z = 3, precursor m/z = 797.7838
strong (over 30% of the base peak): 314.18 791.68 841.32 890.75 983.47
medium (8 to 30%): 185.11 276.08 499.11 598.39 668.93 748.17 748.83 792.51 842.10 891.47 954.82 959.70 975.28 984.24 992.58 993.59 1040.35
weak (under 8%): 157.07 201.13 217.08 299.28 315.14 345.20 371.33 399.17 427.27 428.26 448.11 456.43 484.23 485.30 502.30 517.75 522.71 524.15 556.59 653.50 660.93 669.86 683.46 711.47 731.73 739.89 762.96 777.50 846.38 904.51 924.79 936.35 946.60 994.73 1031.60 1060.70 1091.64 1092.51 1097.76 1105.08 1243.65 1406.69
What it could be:
1. LAEIGQVVSPGQGIVTLARPETR (prob. 0.99)
Modifications: none | Calculated mass: 2390.3282 Da | Precursor error: +0.6 ppm | Share of listed intensity explained: 56% | Bonds covered: 10 of 22 | Order not fixed by the main ion series: L1-A2, P10-R19, P20-E21, T22-R23
Peak annotations: y16++ = 841.32 | y15++ = 791.68 | y19++ = 983.47 | y17++ = 890.75 | b3+ = 314.18 | y14++ = 748.17 | y18++ = 954.82 | b2+ = 185.11 | y2+ = 276.08 | y14+++ = 499.11 | b4+ = 427.27 | y4+ = 502.30

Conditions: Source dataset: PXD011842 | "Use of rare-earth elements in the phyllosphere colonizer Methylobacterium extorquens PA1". Source organism: Methylorubrum extorquens PA1. Sample details: strain: PA1; material: bacterial cells. Protein digestion was performed with trypsin. Fragmentation: HCD; instrument: Orbitrap Fusion. Fragment m/z values are accurate only to about 0.5.